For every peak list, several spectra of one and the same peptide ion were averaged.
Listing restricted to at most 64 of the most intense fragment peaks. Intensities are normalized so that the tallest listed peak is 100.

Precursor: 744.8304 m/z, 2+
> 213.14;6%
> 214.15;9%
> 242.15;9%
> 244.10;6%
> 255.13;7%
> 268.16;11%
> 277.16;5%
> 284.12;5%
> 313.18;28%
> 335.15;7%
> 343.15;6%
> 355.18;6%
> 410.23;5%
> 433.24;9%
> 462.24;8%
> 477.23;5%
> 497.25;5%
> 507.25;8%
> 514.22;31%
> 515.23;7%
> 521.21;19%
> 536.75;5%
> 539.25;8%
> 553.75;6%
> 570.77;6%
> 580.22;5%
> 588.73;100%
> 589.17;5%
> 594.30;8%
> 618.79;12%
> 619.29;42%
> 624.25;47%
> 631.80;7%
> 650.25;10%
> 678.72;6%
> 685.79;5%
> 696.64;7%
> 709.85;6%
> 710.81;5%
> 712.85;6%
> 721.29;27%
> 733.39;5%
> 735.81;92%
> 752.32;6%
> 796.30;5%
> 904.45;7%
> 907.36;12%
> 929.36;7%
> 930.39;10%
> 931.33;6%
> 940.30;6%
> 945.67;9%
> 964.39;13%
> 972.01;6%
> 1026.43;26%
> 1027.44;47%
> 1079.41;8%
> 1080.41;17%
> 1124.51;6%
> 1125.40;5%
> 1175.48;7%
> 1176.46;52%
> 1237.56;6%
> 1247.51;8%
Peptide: QIAPN[+0.9840]GWAEGEC[+57.0215]R, probability 99%
Intensity explained: 52%
Peak labels:
y(2) 335.15
y(4) 521.21
y(5) 650.25
y(6) 721.29
y(7) 907.36
y(8) 964.39
y(9) 1079.41
y(10) 1176.46
y(10)^2 588.73
y(11) 1247.51
y(11)^2 624.25
b(2) 242.15
b(3) 313.18
b(4) 410.23
y(10)-17^2 580.22
b(5)-18 507.25
a(2) 214.15
precursor-18^2 735.81
internal-APN[+0.9840] 284.12

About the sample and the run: Taxonomy: Zea mays. The fragments were produced by CID.